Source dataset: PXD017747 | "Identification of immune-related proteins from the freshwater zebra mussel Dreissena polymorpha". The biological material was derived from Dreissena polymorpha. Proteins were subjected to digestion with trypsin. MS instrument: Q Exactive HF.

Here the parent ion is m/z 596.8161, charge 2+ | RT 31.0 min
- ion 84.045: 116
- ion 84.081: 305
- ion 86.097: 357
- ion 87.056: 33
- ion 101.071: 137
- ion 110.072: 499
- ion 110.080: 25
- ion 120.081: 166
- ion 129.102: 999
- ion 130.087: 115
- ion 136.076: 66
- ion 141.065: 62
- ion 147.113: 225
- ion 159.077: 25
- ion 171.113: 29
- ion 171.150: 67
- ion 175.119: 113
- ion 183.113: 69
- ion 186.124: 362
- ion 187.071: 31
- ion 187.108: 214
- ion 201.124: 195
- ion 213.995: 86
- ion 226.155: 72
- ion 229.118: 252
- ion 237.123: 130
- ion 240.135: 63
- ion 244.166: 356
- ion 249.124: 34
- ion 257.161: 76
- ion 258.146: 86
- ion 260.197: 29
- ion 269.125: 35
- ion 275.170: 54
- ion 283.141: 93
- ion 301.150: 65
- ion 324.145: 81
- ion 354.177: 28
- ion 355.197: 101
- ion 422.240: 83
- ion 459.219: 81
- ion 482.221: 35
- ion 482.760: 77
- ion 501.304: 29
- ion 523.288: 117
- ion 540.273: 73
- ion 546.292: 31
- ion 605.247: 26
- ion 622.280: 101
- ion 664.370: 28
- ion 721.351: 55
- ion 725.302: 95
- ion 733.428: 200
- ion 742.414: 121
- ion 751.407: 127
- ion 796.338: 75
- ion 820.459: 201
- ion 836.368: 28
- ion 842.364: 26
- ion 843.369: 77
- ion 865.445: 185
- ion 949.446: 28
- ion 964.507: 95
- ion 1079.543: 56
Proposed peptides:
  LDVNSYKEPK | high
Elemental formula: C53H85N13O18 | Mass error: +3.4 ppm | Matched intensity: 51% | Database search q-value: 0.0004 | Taxon: Dreissena polymorpha | Neutral mass: 1191.618 Da | Residues the ladder does not order: K7-E8
Fragment annotation: 84.045 (imm E-H2O), 84.081 (imm K-NH3), 86.097 (imm L/I), 87.056 (imm N), 129.102 (y1-H2O), 130.087 (y1-NH3), 136.076 (imm Y), 147.113 (y1), 201.124 (a2), 226.155 (y2-H2O), 229.118 (b2), 244.166 (y2), 283.141 (int. VNS-H2O), 301.150 (int. VNS), 355.197 (y3-H2O), 482.760 (y8^2), 501.304 (y4), 540.273 (y9^2), 664.370 (y5), 751.407 (y6), 865.445 (y7), 949.446 (b8), 964.507 (y8), 1079.543 (y9)